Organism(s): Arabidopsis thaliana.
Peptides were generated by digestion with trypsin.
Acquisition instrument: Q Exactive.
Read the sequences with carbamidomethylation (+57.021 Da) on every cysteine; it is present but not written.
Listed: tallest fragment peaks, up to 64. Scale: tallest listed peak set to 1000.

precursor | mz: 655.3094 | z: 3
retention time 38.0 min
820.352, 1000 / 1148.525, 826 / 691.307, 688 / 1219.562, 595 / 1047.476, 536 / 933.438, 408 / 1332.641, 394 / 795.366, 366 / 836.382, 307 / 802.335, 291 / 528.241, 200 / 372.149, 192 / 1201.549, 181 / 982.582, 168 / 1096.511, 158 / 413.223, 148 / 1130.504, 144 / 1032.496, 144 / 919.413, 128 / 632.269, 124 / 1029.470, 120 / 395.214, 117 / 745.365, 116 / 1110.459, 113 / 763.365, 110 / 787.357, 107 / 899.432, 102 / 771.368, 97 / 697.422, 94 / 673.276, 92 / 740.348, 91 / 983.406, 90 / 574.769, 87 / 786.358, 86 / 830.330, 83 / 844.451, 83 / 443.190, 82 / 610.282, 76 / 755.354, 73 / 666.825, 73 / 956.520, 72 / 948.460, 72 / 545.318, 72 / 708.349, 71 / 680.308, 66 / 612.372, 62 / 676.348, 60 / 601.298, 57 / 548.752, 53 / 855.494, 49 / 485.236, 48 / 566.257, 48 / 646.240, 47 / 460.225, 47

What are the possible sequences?
* DGALQM(+15.99)LATNIEYDEHK 98%

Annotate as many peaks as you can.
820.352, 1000 y6 / 1148.525, 826 y9 / 691.307, 688 y5 / 1219.562, 595 y10 / 1047.476, 536 y8 / 933.438, 408 y7 / 1332.641, 394 y11 / 795.366, 366 y13-H2O²⁺ / 836.382, 307 unknown / 802.335, 291 y6-H2O / 528.241, 200 y4 / 372.149, 192 unknown / 1201.549, 181 y10-H2O / 982.582, 168 unknown / 1096.511, 158 unknown / 413.223, 148 unknown / 1130.504, 144 y9-H2O / 1032.496, 144 unknown / 919.413, 128 unknown / 632.269, 124 b6 / 1029.470, 120 y8-H2O / 395.214, 117 unknown / 745.365, 116 b7 / 1110.459, 113 unknown / 763.365, 110 unknown / 787.357, 107 unknown / 899.432, 102 b9-H2O / 771.368, 97 unknown / 697.422, 94 unknown / 673.276, 92 unknown / 740.348, 91 y12²⁺ / 983.406, 90 unknown / 574.769, 87 y9²⁺ / 786.358, 86 unknown / 830.330, 83 unknown / 844.451, 83 unknown / 443.190, 82 unknown / 610.282, 76 y10²⁺ / 755.354, 73 unknown / 666.825, 73 y11²⁺ / 956.520, 72 unknown / 948.460, 72 unknown / 545.318, 72 unknown / 708.349, 71 y12-CH4SO²⁺ / 680.308, 66 unknown / 612.372, 62 unknown / 676.348, 60 unknown / 601.298, 57 unknown / 548.752, 53 unknown / 855.494, 49 unknown / 485.236, 48 b5 / 566.257, 48 y9-NH3²⁺ / 646.240, 47 unknown / 460.225, 47 internal ALQM(+15.99)

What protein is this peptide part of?
Putative elongation factor TypA-like SVR3, chloroplastic (SVR3, F4K410), residues 279 to 295 (not unique: other genes encoding it, 1).